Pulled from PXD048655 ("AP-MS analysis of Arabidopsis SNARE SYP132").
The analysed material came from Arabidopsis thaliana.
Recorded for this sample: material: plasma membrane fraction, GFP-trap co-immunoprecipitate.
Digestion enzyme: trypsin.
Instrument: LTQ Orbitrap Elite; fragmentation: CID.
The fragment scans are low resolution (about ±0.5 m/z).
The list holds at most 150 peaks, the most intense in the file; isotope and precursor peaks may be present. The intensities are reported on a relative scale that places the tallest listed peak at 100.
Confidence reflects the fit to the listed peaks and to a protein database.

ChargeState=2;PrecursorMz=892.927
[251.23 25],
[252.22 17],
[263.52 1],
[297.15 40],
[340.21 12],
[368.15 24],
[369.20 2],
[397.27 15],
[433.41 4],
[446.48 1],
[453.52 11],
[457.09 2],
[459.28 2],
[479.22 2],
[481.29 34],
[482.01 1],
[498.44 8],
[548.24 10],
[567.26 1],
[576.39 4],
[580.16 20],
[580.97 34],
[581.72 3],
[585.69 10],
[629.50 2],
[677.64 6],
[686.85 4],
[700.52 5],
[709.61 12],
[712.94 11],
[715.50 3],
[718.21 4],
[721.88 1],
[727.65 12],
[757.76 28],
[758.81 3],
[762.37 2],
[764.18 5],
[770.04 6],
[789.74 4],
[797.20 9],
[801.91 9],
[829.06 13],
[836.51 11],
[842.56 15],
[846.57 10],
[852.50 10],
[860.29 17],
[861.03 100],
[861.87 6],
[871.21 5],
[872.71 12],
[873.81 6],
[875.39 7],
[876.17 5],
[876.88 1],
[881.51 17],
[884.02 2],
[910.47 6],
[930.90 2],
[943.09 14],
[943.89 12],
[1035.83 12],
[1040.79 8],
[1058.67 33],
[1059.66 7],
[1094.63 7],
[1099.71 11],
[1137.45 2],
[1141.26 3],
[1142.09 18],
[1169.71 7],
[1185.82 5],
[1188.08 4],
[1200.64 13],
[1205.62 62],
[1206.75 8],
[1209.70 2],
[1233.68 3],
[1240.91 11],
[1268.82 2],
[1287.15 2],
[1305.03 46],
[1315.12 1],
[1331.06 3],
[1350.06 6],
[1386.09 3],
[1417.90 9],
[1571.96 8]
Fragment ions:
397.27 → y3 +LHK
498.44 → y4 +T
585.69 → y5 +S
757.76 → y7 +AT
872.71 → y8 +D
1058.67 → y10 +DA
1205.62 → y11 +M(+15.99)
1305.03 → y12 +V
1417.90 → y13 +I
801.91 → y16++ +GGA
297.15 → b4
368.15 → b5 +A
481.29 → b6 +I
727.65 → b8 +VM(+15.99)
842.56 → b9 +D
1099.71 → b12 +ADA
1200.64 → b13 +T
340.21 → a5
453.52 → a6
709.61 → y13++ or b8-H2O
369.20 → b5 iso1
758.81 → y7 iso1
873.81 → y8 iso1
1059.66 → y10 iso1
1206.75 → y11 iso1
Peptide call: (-17.03)-QAGGAIVM(+15.99)DADATSTLHK (prob. 0.99)
Modifications: cyclisation to pyroglutamate on the N-terminus and oxidation on M8
Formula: C74H121N21O28S
Monoisotopic mass: 1783.8411 Da
Share of listed intensity explained: 45%
Bonds covered: 13 of 17
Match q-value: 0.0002